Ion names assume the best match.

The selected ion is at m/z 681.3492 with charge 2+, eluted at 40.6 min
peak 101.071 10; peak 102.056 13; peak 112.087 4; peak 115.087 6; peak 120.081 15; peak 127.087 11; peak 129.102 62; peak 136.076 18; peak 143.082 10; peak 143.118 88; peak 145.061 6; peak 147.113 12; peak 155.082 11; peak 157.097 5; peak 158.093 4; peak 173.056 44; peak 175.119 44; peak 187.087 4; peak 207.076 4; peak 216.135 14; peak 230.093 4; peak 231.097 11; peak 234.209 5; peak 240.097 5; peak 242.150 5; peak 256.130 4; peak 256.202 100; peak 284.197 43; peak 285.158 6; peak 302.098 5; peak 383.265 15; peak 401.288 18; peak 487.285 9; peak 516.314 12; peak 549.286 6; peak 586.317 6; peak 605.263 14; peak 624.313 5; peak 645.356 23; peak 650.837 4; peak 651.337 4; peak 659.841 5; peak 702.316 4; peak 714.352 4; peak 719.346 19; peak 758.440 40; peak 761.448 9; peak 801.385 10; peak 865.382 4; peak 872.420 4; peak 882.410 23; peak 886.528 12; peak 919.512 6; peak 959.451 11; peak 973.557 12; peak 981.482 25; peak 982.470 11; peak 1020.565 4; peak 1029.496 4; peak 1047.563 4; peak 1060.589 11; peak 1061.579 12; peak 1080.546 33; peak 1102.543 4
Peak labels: y1 175.119, y3 401.288, y4 516.314, y5 645.356, y6 758.440, y7 886.528, y8++ 487.285, b1 173.056, b2 302.098, y1-NH3 158.093, y10-H2O++ 586.317, a1 145.061, immonium E 102.056, immonium R-NH3 112.087
Proposed sequence: [Carbamyl]-EESSKLEDLLR
Probability correct: 0.99
Molecular formula: C56H96N16O23 | Calculated mass: 1360.6834 Da | Intensity explained: 25% | Bonds covered: 9 of 10 | Protein's organism: Homo sapiens | Neutral mass: 1360.684 Da | Order taken from the database: none

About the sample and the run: Taxonomy: Homo sapiens. Conditions of this sample: material: lung tissue; clinical group: lung squamous cell carcinoma tumor; method: label-free LC-MS/MS, Q Exactive, basic reversed-phase fractionation; fraction: bRPLC fraction 08. The experiment used HCD for fragmentation.